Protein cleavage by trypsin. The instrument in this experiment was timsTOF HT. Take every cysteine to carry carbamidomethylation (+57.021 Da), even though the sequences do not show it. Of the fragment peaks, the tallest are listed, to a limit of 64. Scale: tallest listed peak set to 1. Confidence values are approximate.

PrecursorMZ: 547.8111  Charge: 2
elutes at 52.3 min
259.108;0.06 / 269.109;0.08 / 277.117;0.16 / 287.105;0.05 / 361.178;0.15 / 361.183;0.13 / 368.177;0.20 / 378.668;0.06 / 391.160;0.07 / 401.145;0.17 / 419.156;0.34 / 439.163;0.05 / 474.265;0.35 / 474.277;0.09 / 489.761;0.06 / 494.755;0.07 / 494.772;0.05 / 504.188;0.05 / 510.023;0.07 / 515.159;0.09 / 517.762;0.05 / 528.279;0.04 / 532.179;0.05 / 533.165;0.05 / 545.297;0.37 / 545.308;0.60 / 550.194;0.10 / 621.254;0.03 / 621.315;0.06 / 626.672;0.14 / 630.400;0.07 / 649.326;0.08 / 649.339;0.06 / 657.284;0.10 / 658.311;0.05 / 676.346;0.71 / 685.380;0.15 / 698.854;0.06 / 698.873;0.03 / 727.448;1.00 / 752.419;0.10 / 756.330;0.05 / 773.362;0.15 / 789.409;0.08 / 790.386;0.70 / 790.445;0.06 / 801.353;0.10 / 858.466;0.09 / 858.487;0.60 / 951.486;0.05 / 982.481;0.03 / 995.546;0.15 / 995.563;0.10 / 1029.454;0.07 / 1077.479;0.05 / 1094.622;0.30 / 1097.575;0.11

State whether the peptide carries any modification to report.
No modification to report.

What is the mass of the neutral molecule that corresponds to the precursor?
With 1.00728 as the proton mass, (m/z − 1.00728) × 2 = 1093.608 Da.

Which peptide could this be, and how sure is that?
VHMPLAGTLR - high

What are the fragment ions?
{"727.448": "y7", "858.487": "y8", "1094.622": "p", "368.177": "b3", "995.546": "y9", "789.409": "b8-18", "630.400": "y6", "489.761": "y9-17^2+"}

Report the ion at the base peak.
The ion y7 accounts for m/z 727.448: the last 7 residues (PLAGTLR), charge 1+.